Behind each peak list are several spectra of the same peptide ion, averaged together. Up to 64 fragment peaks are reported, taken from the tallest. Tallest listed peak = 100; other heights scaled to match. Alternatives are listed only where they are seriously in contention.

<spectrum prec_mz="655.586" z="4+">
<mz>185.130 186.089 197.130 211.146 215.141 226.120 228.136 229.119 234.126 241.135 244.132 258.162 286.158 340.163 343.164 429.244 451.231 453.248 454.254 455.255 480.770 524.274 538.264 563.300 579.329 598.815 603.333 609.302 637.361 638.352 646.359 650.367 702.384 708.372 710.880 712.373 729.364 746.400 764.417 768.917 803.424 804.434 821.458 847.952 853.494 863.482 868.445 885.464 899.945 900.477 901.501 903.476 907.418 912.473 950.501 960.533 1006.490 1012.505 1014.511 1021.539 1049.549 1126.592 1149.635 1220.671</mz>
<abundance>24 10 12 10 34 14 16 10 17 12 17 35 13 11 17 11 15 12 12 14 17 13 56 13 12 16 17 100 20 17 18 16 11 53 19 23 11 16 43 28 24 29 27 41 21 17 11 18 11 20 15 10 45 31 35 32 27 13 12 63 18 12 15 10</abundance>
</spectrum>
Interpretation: WVKVEGWENAEAAKAEIVASFER (99%)
Modifications: none | Molecular formula: C119H179N31O36 | Matched intensity: 45% | Protein match: Inorganic pyrophosphatase (ppa, P0A7A9) | Residues: 150-172 | Taxon: Escherichia coli | Residues the ladder does not order: W1-V2, K3-W7, F21-R23
Annotation: 451.231 y(3), 226.120 y(3)++, 538.264 y(4), 609.302 y(5), 708.372 y(6), 821.458 y(7), 950.501 y(8), 1021.539 y(9), 1149.635 y(10), 1220.671 y(11), 646.359 y(12)++, 710.880 y(13)++, 746.400 y(14)++, 803.424 y(15)++, 286.158 b(2), 885.464 b(7), 1014.511 b(8), 899.945 b(16)++, 804.434 y(7)-NH3, 868.445 b(7)-NH3, 258.162 a(2), 186.089 NA internal, 229.119 VE internal, 343.164 AEAA internal

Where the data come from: Species sampled: Escherichia coli. Fragmentation = HCD.